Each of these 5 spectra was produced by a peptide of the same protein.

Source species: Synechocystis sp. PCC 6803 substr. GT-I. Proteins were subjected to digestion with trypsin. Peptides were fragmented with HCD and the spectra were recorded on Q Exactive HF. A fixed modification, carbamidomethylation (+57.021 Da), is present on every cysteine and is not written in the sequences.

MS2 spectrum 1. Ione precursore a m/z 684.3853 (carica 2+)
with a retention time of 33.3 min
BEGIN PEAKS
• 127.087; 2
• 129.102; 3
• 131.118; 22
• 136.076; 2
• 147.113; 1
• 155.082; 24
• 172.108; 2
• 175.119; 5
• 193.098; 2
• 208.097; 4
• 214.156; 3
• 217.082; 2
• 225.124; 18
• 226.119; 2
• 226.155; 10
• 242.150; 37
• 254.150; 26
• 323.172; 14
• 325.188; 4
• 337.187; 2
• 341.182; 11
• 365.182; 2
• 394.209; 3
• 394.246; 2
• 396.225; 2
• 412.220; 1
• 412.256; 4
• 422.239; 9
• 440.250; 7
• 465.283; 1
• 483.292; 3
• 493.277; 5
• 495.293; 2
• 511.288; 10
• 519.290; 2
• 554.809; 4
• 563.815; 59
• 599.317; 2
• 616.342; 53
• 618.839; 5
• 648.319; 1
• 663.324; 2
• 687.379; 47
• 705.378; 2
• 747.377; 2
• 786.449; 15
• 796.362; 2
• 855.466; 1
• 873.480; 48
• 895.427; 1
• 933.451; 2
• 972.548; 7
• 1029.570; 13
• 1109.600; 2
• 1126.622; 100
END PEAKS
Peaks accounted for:
y1	175.119
y5	519.290
y6	616.342
y7	687.379
y8	786.449
y9	873.480
y10	972.548
y11	1029.570
y12	1126.622
y12++	563.815
b2	242.150
b4	396.225
b5	495.293
y6-NH3	599.317
y9-H2O	855.466
y12-NH3	1109.600
y12-H2O++	554.809
y13-H2O++	618.839
b2-NH3	225.124
a2	214.156
int. PG-CO	127.087
int. PG	155.082
int. QP	226.119
int. PGV	254.150
int. VAPG	325.188
int. PGVS	341.182
int. PGVSV	440.250
int. PGVSVA	511.288
Peptide matches:
* IQPGVSVAPGSSIR	near certain

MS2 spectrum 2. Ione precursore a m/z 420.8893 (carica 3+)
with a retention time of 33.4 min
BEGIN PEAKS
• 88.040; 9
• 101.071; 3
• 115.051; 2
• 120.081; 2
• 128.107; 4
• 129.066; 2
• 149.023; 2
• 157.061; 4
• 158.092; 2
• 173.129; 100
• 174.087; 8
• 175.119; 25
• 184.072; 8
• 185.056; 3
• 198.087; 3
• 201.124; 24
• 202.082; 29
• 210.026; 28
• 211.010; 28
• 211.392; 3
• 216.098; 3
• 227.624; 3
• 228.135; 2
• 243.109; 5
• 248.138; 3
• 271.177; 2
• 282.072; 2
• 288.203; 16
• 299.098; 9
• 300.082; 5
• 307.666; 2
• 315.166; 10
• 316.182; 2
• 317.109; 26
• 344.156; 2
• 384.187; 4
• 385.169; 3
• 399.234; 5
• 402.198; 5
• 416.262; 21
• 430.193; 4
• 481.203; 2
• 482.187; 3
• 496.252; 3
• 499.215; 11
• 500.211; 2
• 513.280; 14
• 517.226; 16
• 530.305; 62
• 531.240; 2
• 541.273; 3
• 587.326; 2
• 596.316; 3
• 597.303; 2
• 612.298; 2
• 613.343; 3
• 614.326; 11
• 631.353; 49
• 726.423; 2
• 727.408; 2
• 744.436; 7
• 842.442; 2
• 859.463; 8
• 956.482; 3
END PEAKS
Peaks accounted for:
y1	175.119
y2	288.203
y3	416.262
y4	530.305
y5	631.353
y5++	316.182
y6	744.436
y7	859.463
b2	201.124
b3	315.166
b4	402.198
b5	517.226
y1-NH3	158.092
y2-NH3	271.177
y3-NH3	399.234
y4-NH3	513.280
y5-H2O	613.343
y5-NH3	614.326
y5-NH3++	307.666
y6-H2O	726.423
y6-NH3	727.408
y7-NH3	842.442
b4-H2O	384.187
b4-NH3	385.169
b5-H2O	499.215
b6-H2O	612.298
a2	173.129
int. NS-CO	174.087
int. NS-H2O	184.072
int. TN-H2O	198.087
int. NS	202.082
int. TN	216.098
int. IN	228.135
int. NQ	243.109
int. NSD-H2O	299.098
int. NSD	317.109
int. TNQ	344.156
int. INSD	430.193
Imm-D	88.040
Imm-Q	101.071
Peptide matches:
* SINSDITNQIR	near certain

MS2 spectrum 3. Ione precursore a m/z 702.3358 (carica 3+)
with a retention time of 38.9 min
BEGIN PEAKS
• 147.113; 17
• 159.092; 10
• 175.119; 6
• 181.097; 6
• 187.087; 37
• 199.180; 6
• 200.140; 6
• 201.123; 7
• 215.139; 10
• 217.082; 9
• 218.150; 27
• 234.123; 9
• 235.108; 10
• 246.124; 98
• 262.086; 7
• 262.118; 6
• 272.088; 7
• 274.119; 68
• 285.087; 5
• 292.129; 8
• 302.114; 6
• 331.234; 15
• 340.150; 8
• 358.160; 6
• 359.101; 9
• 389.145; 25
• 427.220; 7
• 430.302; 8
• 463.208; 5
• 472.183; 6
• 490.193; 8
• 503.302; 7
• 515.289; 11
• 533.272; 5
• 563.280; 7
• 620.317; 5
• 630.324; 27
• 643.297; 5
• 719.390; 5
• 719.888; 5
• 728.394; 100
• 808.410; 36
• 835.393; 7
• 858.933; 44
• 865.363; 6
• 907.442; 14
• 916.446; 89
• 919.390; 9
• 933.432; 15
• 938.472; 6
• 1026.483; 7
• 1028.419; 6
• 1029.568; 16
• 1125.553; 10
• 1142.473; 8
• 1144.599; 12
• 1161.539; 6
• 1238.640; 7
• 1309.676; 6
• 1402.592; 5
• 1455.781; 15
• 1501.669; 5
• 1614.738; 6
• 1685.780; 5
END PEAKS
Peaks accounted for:
y1	147.113
y2	218.150
y3	331.234
y4	430.302
y10	1029.568
y10++	515.289
y11	1144.599
y14	1455.781
y14++	728.394
y15++	808.410
y16++	858.933
y17++	916.446
b2	274.119
b3	389.145
b4	490.193
y2-H2O	200.140
y2-NH3	201.123
y14-H2O++	719.390
y17-H2O++	907.442
b4-H2O	472.183
a2	246.124
int. TI	215.139
int. DT	217.082
int. TC	262.086
int. WD	302.114
int. PTID	427.220
Imm-W	159.092
y14-H2O++ isotope	719.888
Peptide matches:
* SWDTCPTIDGGREAEVLAK	near certain

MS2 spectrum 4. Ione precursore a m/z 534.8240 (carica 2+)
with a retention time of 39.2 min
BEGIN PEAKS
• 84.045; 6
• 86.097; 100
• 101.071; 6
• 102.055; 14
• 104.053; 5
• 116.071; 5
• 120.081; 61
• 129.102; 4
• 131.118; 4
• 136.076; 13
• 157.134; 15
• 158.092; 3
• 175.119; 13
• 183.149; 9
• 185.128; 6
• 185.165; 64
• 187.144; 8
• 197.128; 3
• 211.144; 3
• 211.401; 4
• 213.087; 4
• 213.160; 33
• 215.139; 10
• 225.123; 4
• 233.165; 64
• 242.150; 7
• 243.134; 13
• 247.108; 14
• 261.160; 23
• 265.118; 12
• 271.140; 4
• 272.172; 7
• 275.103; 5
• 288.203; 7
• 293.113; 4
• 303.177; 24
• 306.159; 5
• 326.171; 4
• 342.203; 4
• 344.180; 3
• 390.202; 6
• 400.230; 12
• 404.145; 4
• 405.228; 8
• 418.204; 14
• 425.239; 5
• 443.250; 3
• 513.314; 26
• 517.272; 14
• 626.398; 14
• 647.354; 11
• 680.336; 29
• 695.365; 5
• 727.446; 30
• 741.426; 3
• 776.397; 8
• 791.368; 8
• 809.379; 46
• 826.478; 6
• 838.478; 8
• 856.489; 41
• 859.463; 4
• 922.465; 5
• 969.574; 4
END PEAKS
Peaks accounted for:
y1	116.071
y2	272.172
y3	400.230
y4	513.314
y5	626.398
y6	727.446
y7	856.489
y8	969.574
b2	213.160
b3	342.203
b4	443.250
y7-H2O	838.478
b4-H2O	425.239
a2	185.165
int. LET-H2O	326.171
int. LET	344.180
Imm-E-H2O	84.045
Imm-L/I	86.097
Imm-Q	101.071
Imm-E	102.055
Peptide matches:
* VLETIIQRP	near certain
Probably co-isolated: FLEYVDAGR (2+), giving y1 175.119, b2 261.160, y3 303.177, b3 390.202, y4 418.204, y5 517.272, y6 680.336, y7 809.379, y8 922.465

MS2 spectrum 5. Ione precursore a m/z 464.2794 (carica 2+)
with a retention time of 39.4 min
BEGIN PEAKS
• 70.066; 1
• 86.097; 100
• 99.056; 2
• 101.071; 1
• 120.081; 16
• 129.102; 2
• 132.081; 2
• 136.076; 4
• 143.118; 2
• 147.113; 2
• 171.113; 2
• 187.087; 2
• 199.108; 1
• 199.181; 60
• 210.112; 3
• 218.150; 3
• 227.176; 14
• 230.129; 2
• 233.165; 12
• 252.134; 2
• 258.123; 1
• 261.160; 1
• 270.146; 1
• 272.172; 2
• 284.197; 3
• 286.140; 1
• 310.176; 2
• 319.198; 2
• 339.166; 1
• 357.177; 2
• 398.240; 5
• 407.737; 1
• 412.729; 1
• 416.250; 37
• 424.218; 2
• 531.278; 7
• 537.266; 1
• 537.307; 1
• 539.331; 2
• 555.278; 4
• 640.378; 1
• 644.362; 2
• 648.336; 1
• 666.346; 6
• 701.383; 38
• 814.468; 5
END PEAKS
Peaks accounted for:
y1	147.113
y2	218.150
y3	319.198
y4	416.250
y5	531.278
y6	644.362
y7	701.383
y8	814.468
y8++	407.737
b2	227.176
b3	284.197
y1-H2O	129.102
y4-H2O	398.240
a2	199.181
int. LG-CO	143.118
int. LG	171.113
int. PT	199.108
int. PTA-H2O	252.134
int. PTA	270.146
int. GID	286.140
Imm-P	70.066
Imm-L/I	86.097
Peptide matches:
* LLGIDPTAK	near certain

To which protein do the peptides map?
Carboxysome assembly protein CcmM (ccmM, P72758).

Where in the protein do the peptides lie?
IQPGVSVAPGSSIR (57-70), SINSDITNQIR (242-252), SWDTCPTIDGGREAEVLAK (510-528), LLGIDPTAK (668-676), VLETIIQRP (679-687).

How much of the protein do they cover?
They cover 62 of 687 residues (9%).